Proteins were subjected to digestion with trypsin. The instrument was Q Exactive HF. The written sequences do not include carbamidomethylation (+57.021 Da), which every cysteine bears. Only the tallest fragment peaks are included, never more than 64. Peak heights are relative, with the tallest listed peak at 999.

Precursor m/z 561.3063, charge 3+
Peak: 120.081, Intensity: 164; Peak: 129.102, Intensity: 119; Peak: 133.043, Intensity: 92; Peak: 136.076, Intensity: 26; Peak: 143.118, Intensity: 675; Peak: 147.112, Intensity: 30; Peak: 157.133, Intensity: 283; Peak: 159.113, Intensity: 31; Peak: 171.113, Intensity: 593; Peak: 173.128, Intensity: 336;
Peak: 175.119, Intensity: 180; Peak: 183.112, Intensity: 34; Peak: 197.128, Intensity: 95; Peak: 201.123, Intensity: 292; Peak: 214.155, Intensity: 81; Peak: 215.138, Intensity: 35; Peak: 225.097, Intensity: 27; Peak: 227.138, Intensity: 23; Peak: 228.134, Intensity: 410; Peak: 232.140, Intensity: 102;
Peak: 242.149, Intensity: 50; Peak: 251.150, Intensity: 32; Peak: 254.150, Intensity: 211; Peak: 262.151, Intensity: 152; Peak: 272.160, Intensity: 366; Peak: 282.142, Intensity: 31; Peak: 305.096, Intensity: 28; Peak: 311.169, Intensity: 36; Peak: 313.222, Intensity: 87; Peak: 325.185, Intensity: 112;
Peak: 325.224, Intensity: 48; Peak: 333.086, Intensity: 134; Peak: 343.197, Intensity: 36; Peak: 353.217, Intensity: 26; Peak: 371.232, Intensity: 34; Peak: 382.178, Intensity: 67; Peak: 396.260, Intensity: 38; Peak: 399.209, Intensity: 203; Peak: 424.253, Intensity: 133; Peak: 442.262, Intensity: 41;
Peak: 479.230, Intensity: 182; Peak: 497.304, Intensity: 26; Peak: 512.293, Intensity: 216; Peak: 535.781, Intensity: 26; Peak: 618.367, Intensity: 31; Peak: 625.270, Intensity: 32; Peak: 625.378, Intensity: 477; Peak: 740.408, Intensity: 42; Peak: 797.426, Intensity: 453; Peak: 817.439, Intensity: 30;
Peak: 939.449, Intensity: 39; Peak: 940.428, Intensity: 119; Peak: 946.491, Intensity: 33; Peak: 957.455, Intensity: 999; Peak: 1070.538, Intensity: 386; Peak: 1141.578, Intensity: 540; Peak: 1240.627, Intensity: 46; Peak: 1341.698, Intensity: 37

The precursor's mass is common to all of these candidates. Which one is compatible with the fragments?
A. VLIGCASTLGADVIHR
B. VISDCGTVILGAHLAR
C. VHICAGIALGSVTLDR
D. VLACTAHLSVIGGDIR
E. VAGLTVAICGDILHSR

Choice E (VAGLTVAICGDILHSR). For the b and y ions, the match counts are 1 for A, 1 for B, 1 for C, 1 for D and 15 for E.

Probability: 99%
Fragment ions: {"175.119": "y1", "262.151": "y2", "399.209": "y3", "512.293": "y4", "625.378": "y5", "740.408": "y6", "797.426": "y7", "957.455": "y8", "479.230": "y8^2+", "1070.538": "y9", "1141.578": "y10", "1341.698": "y12", "171.113": "b2", "228.134": "b3", "442.262": "b5", "382.178": "y3-17", "939.449": "y8-18", "940.428": "y8-17", "424.253": "b5-18", "143.118": "a2", "173.128": "int. TV-28", "183.112": "int. TV-18", "197.128": "int. LT-18", "201.123": "int. TV", "215.138": "int. LT", "225.097": "int. HS", "242.149": "int. AGL", "251.150": "int. LH", "254.150": "int. GLT-18", "272.160": "int. GLT", "333.086": "int. CGD", "343.197": "int. AGLT", "133.043": "C(cam) immonium"}